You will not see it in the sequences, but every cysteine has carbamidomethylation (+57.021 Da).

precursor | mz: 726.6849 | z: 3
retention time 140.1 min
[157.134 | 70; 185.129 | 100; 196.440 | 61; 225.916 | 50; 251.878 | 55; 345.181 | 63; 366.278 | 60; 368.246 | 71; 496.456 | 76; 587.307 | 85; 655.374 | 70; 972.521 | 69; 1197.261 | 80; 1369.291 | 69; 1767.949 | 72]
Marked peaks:
m/z 157.134: a2+
m/z 185.129: b2+
m/z 587.307: y4+
Rank 1: LALAGQWEAMYDEIHQFR (prob. 60%)

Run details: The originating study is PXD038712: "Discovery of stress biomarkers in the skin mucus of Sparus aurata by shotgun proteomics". The sample is from Sparus aurata. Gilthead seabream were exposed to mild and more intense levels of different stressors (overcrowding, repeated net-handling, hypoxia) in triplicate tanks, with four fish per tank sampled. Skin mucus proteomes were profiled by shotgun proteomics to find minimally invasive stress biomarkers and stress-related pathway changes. Sample conditions: material: skin mucus; treatment: hypoxia. Proteins were digested with trypsin. These spectra were measured on Q Exactive.